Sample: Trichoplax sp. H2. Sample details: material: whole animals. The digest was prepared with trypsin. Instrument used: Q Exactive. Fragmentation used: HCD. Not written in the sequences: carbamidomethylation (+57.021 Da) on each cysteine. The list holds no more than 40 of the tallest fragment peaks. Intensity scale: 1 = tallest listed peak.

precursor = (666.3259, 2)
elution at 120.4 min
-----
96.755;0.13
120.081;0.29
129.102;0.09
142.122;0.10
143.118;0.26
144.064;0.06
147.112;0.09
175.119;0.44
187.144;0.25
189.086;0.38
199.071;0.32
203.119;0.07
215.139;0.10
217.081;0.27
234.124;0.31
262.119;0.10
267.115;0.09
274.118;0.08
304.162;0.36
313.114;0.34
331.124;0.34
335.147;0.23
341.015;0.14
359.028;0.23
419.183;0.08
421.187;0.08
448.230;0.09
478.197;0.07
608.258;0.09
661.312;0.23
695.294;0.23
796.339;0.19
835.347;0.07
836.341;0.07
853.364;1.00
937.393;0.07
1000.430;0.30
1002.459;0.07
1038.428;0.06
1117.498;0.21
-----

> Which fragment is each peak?
175.119 y1 +R, 304.162 y2 +E, 419.183 y3 +D, 661.312 y5 +EL, 1117.498 y9, 215.139 b2 +LT, 187.144 a2

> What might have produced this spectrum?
{"LTDNNLELDER": "99%"}
Apparently also in the isolation window: DTNFGTSCICR, charge 2, m/z 665.78; its peaks: 217.081 b2, 331.124 b3, 335.147 y2, 448.230 y3, 608.258 y4, 695.294 y5, 796.339 y6, 853.364 y7, 1000.430 y8